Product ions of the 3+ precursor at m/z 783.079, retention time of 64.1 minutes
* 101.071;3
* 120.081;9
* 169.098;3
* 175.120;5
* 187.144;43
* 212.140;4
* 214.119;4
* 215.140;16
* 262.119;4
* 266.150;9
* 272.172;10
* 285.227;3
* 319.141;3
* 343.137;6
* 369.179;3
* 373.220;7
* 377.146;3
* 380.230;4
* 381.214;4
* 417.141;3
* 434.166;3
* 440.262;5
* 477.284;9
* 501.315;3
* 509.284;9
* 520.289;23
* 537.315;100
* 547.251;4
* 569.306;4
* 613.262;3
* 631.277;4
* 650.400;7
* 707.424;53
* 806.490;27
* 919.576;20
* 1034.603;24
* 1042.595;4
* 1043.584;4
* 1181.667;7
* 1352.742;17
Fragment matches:
- 175.120: y1 +R
- 373.220: y3 +PT
- 501.315: y4 +K
- 1042.595: y9
- 214.119: b2 +VN
- 120.081: immonium F
First choice: VNSFNEELGTTLGEELLKPTR
Confidence: good, 90%
Also possible: -
Modified residues: none | Calculated mass: 2346.2067 Da | Matched intensity: 7% | Backbone bonds with an ion: 5 of 20 | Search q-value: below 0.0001 | Observed mass: 2346.215 Da | Order not fixed by the main ion series: V1-N2, S3-L12, G13-L17, P19-T20
Probable second peptide in the scan: TLGNFDLVGIPPAPR [z=2] - b2 215.140, y2 272.172, y4 440.262, y5 537.315, y6 650.400, y7 707.424, y8 806.490, y9 919.576, y10 1034.603, y11 1181.667, y13 1352.742

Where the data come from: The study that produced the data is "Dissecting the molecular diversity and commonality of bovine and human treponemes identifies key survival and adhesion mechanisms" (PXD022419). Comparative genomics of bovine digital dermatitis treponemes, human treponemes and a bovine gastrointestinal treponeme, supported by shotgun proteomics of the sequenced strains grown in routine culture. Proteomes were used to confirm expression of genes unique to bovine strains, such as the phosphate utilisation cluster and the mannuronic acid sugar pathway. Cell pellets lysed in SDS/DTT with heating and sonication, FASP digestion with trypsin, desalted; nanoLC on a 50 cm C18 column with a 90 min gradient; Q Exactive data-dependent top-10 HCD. Sample conditions: material: cell pellet. The digest was prepared with trypsin. Run on Q Exactive.